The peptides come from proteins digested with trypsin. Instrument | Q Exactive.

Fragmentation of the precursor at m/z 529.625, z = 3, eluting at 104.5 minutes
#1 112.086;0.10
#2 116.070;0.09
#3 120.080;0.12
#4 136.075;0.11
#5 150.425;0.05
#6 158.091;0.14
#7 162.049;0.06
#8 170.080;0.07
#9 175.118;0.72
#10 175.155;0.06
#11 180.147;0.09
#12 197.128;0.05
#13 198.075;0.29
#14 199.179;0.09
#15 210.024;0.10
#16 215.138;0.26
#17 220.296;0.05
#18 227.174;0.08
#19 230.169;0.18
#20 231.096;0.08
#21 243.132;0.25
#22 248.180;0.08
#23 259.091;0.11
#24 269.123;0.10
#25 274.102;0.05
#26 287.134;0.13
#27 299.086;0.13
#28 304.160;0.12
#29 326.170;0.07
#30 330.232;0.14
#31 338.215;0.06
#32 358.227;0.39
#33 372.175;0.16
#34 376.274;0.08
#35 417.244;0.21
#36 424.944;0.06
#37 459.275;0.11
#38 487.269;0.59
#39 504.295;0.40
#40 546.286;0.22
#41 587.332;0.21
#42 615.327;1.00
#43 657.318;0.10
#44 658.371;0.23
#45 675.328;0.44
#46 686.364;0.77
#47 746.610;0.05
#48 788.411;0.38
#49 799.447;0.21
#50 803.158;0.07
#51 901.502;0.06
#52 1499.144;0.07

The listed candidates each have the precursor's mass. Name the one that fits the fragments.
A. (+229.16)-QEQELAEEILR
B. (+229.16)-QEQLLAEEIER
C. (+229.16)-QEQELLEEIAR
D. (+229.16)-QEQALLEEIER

It is D, (+229.16)-QEQALLEEIER. Series b and y, matched ions: 4 for A, 8 for B, 4 for C and 12 for D.

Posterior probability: 0.99
Fragment matches:
  175.118 y1
  304.160 y2
  417.244 y3
  546.286 y4
  675.328 y5
  788.411 y6
  901.502 y7
  358.227 b1
  487.269 b2
  615.327 b3
  686.364 b4
  799.447 b5
  158.091 y1-NH3
  287.134 y2-NH3
  657.318 y5-H2O
  330.232 a1
  459.275 a2
  587.332 a3
  658.371 a4
  199.179 int LL-CO
  215.138 int LE-CO
  227.174 int LL
  231.096 int EE-CO
  243.132 int LE
  259.091 int EE
  372.175 int LEE
  112.086 imm R-NH3
  230.169 cleaved tag